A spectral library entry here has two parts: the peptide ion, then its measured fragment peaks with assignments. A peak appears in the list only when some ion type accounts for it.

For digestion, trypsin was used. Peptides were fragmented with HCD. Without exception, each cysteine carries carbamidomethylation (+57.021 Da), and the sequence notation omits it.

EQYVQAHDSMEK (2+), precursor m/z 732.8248
	240.098|927 "b(2)-H2O"
	241.079|170 "b(2)-NH3"
	258.108|1000 "b(2)"
	258.141|125 "y(2)-H2O"
	276.155|174 "y(2)"
	324.132|106 "int(AHD)"
	403.160|590 "b(3)-H2O"
	407.188|77 "y(3)"
	421.170|199 "b(3)"
	473.211|120 "y(8)++"
	494.226|309 "y(4)"
	502.229|182 "b(4)-H2O"
	604.271|104 "y(10)++"
	609.257|396 "y(5)"
	723.824|131 "precursor-H2O++"
	746.314|612 "y(6)"
	817.354|552 "y(7)"
	927.403|102 "y(8)-H2O"
	928.388|547 "y(8)-NH3"
	945.406|394 "y(8)"
	1040.425|112 "b(9)-H2O"
	1044.471|394 "y(9)"
	1190.511|124 "y(10)-NH3"
	1207.533|487 "y(10)"
Estimated probability: 99%

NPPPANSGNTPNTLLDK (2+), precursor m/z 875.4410
	184.108|420 "a(2)"
	195.077|60 "b(2)-NH3"
	212.103|151 "b(2)"
	262.140|208 "y(2)"
	291.141|69 "b(3)-H2O"
	292.127|102 "b(3)-NH3"
	309.155|177 "b(3)"
	375.227|145 "y(3)"
	589.355|58 "y(5)"
	654.342|74 "int(PNTLLD)"
	721.359|112 "y(14)++"
	760.893|80 "y(15)-H2O++"
	769.892|1000 "y(15)++"
	800.451|261 "y(7)"
	818.420|526 "y(16)++"
	901.498|58 "y(8)"
	950.429|72 "b(10)"
	1072.561|75 "y(10)"
	1159.602|108 "y(11)"
	1441.716|334 "y(14)"
	1521.745|73 "y(15)-NH3"
	1538.770|498 "y(15)"
Estimated probability: 99%

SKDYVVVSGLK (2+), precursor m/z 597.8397
	129.102|1000 "y(1)-H2O"
	130.086|121 "y(1)-NH3"
	136.075|146 "imm. Y"
	147.113|208 "y(1)"
	216.133|142 "b(2)"
	317.219|84 "y(3)"
	331.159|91 "b(3)"
	404.249|81 "y(4)"
	503.327|77 "y(5)"
	602.383|90 "y(6)"
	701.445|72 "y(7)"
	979.551|159 "y(9)"
Estimated probability: 99%